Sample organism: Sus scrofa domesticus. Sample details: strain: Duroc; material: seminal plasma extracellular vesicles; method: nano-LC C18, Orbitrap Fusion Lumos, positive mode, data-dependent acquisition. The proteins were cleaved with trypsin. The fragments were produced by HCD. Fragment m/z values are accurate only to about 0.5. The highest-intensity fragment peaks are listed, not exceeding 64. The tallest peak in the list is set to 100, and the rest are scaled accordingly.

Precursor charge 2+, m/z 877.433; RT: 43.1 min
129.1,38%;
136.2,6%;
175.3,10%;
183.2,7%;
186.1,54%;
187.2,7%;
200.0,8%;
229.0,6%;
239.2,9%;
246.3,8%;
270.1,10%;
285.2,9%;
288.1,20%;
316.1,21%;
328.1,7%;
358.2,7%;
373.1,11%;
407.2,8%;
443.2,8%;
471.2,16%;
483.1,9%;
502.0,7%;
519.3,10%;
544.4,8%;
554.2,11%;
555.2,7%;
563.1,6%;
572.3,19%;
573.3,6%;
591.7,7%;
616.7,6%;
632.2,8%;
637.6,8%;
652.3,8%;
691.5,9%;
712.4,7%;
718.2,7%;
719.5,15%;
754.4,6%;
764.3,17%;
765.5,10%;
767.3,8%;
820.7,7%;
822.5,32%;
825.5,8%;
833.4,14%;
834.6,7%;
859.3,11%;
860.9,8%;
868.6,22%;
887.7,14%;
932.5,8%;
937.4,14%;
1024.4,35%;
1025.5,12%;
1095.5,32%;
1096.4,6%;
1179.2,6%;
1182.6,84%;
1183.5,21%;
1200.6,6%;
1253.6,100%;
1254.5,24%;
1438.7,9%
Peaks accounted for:
175.3 → y1
200.0 → b2-NH3
229.0 → y2-NH3
246.3 → y2
288.1 → a3
316.1 → b3
328.1 → y3-NH3
373.1 → b4
483.1 → b5-H2O
544.4 → a6
554.2 → b6-H2O
572.3 → b6
691.5 → y14²⁺
712.4 → b8-H2O
765.5 → y7
822.5 → y8
868.6 → parent-H2O²⁺
932.5 → b10
937.4 → y9
1024.4 → y10
1025.5 → y10 iso1
1095.5 → y11
1096.4 → y11 iso1
1182.6 → y12
1183.5 → y12 iso1
1253.6 → y13
1254.5 → y13 iso1
1438.7 → y15
Suggested sequence: (+27.99)-MGVGKASASDGSSFVVAR
Certainty: probable
Competing matches: none close
PTMs: formylation on the N-terminus; Molecular formula: C73H120N22O26S; Backbone bonds with an ion: 11 of 17; Protein match: Golgi-associated plant pathogenesis-related protein 1 (GLIPR2, A0A5G2QSD6)